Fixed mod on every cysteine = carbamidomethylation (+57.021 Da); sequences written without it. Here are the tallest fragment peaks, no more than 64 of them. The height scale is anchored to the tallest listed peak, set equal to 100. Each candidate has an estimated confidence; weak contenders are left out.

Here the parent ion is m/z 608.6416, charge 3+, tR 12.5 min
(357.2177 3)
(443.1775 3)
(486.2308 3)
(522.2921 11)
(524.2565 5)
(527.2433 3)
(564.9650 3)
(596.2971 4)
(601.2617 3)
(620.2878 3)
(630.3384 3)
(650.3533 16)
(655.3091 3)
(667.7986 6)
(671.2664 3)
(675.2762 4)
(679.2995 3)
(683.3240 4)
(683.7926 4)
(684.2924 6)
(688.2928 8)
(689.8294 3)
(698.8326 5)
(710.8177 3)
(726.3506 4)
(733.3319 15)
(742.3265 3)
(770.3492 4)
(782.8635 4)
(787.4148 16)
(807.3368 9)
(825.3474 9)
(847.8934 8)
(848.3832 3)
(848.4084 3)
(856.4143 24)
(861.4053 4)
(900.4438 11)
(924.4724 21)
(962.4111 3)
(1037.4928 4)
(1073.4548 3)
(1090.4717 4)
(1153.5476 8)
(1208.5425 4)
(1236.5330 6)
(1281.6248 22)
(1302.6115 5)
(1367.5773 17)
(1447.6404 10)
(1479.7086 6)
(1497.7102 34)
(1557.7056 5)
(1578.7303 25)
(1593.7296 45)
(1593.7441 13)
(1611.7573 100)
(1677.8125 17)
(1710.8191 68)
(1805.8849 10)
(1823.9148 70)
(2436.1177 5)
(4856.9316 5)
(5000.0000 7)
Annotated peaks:
* 522.2921 = y4
* 650.3533 = y5 +Q
* 787.4148 = y6 +H
* 924.4724 = y7 +H
* 1153.5476 = y9 +ND
* 1281.6248 = y10 +K
* 698.8326 = y11(2+) +D
* 1497.7102 = y12 +T
* 1611.7573 = y13 +N
* 1710.8191 = y14 +V
* 900.4438 = b8
* 1037.4928 = b9 +H
* 1302.6115 = b11 +HQ
* 1578.7303 = b13 +FE
* 1677.8125 = b14 +V
* 357.2177 = y3-18
* 689.8294 = y11-18(2+)
* 1479.7086 = y12-18
* 1593.7441 = y13-18
* 1823.9148 = prec
Proposed peptide: LVNTDKNDHHQFEVK
Confidence in the match: confident, 99%
Modified residues: none
Monoisotopic mass: 1822.8962 Da
Precursor mass error: +3.7 ppm
Matched intensity: 62%
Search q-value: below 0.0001
Precursor neutral mass: 1822.903 Da
Order taken from the database: N7-D8, F12-E13

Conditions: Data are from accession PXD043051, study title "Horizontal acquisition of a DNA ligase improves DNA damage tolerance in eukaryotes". Origin (species): Adineta vaga. Sample conditions: material: whole animal soluble protein extract. Proteolysis: trypsin. What were the spectra measured on? timsTOF Pro.